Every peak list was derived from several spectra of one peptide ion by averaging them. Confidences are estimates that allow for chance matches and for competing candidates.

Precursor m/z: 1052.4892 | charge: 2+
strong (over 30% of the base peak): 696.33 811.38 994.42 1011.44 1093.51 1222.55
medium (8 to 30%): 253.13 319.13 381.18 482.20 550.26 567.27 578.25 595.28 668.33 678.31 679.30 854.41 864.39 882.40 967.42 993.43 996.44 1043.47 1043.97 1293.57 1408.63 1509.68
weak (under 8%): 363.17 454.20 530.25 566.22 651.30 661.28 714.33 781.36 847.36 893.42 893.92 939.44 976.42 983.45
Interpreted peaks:
  253.13 y2 +PH
  381.18 y3 +Q
  714.33 y5 +FW
  811.38 y6 +P
  939.44 y7 +Q
  996.44 y8 +G
  1093.51 y9 +P
  1222.55 y10 +E
  1408.63 y11 +W
  1509.68 y12 +T
  893.42 y14++ +YL
  319.13 b3 +GNF
  482.20 b4 +Y
  595.28 b5 +L
  696.33 b6 +T
  882.40 b7 +W
  1011.44 b8 +E
  1293.57 b11 +PGQ
  363.17 y3-H2O
  578.25 b5-NH3
  678.31 b6-H2O
  679.30 b6-NH3
  864.39 b7-H2O
  993.43 b8-H2O
  994.42 b8-NH3
  454.20 a4
  668.33 a6
  854.41 a7
  983.45 a8
  1043.47 precursor-H2O++
  1043.97 precursor-NH3++
  530.25 internal LTWE
  893.92 y14++ isotope
Proposed sequence: GNFYLTWEPGQPFWQPH
Reliability: firm, 99%
Runners-up: none
Modified residues: none
Chemical formula: C103H130N24O25

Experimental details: Source species: Zea mays. Note that fragmentation was by CID.